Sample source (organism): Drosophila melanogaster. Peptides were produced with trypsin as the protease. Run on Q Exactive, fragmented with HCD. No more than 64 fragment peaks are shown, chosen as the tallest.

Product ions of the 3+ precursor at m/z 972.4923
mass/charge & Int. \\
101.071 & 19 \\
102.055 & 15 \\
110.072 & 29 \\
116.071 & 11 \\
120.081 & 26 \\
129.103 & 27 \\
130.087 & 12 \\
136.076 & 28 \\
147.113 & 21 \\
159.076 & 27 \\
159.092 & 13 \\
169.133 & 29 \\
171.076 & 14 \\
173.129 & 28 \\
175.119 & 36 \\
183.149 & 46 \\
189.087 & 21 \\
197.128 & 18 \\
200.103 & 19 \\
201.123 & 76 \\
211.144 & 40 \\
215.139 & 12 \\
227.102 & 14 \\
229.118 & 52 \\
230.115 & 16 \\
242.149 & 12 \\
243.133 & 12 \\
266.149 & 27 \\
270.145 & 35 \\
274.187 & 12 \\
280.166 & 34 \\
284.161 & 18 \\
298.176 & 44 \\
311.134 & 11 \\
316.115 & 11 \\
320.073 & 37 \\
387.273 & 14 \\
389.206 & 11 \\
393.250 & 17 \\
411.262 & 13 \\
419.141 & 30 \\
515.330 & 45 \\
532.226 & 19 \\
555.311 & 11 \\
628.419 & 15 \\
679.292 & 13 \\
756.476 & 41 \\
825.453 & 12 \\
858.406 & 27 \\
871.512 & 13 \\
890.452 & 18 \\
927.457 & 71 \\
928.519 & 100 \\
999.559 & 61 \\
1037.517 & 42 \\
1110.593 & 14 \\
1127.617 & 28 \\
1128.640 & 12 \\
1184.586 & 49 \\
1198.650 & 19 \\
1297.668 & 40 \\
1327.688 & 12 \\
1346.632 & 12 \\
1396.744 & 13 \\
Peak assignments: 928.519 y9 | 999.559 y10 | 515.330 y5 | 756.476 y7 | 175.119 y1 | 270.145 b3-H2O | 110.072 H immonium | 1127.617 y11 | 120.081 F immonium | 189.087 b2 | 101.071 Q immonium | 1198.650 y12 | 102.055 E immonium | 628.419 y6 | 1110.593 y11-NH3 | 387.273 y3 | 171.076 b2-H2O | 871.512 y8 | 274.187 y2 | 1327.688 y13 | 1346.632 b12 | 242.149 internal-LGA | 555.311 y11-H2O^2+ | 389.206 b4
Putative peptide: STVTGVEM[+15.9949]FHQILEEAQAGDQLGALVR, 99%
Formula: C125H203N35O43S; Precursor error: +1.9 ppm; Observed mass: 2914.455 Da; Residues whose order the peaks leave open: S1-T2, V3-T4, G5-I12, L13-E14, G23-A24